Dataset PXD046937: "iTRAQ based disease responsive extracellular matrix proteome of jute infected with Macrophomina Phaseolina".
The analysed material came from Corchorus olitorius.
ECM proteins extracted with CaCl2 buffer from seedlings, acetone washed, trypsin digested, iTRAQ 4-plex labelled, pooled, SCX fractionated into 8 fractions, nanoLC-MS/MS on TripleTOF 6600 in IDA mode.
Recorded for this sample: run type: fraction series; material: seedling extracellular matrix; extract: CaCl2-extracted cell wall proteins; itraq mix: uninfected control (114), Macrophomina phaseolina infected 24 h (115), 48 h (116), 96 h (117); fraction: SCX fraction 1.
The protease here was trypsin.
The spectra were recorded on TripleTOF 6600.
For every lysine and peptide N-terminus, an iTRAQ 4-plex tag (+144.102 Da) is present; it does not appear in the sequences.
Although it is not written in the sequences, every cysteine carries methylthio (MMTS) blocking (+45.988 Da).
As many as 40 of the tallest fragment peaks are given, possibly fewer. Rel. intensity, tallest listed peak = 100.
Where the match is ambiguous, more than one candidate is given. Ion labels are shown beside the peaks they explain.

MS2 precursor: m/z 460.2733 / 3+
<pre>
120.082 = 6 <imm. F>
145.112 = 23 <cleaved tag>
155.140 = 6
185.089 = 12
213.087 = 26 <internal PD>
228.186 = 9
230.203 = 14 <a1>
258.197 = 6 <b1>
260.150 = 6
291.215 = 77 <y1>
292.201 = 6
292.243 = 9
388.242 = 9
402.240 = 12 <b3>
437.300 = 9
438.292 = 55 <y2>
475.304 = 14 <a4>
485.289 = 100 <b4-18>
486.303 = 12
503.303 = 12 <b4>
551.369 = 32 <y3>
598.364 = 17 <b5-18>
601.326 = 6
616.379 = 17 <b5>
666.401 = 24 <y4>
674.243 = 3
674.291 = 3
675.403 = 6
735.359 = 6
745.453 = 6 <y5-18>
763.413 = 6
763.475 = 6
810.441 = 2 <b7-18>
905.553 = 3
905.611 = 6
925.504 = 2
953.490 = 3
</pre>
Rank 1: LSGTIPDIFK 0.99
Mods: only the fixed ones
Molecular formula: C59[13C]6H107N13[15N]2O17
Error: -9.5 ppm
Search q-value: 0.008
Residues the ladder does not order: S2-G3